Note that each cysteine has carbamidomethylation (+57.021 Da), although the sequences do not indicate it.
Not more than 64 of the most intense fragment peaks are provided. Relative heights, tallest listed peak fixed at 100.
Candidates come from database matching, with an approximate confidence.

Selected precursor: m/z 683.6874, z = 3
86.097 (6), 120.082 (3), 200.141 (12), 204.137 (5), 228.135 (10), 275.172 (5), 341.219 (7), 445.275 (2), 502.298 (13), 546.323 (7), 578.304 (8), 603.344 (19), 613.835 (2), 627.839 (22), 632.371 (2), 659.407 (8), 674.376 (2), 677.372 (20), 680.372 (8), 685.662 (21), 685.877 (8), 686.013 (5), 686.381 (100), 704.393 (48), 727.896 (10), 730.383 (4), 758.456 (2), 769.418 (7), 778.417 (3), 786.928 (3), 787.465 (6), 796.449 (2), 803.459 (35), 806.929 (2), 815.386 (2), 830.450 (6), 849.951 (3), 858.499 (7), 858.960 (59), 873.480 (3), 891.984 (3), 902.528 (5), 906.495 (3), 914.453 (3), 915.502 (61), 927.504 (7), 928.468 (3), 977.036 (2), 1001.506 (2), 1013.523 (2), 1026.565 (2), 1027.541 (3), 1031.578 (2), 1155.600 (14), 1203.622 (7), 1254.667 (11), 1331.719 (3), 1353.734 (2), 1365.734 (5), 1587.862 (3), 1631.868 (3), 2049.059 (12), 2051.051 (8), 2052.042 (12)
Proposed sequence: ADFQSLKTEGQGQLSAIAGK
Confidence in the match: strong
Alternatives: none in contention
PTMs: none
Chemical formula: C88H145N25O31
Calculated mass: 2048.0538 Da
Mass error: -6.6 ppm
Share of listed intensity explained: 9%
Bond coverage: 6 of 19
Precursor neutral mass: 2048.040 Da
Annotated peaks:
m/z 204.137: y2
m/z 275.172: y3
m/z 546.323: y6
m/z 659.407: y7
m/z 787.465: y8
m/z 1587.862: y16
m/z 849.951: y17-NH3 2+
m/z 914.453: b18-H2O 2+
m/z 2049.059: precursor
m/z 86.097: Imm-L/I
m/z 120.082: Imm-F

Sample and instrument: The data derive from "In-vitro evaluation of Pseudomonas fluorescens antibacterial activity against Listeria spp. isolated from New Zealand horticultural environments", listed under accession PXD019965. The origin of the sample is Pseudomonas fluorescens. The peptides result from digestion with trypsin. Acquisition instrument: TripleTOF 6600.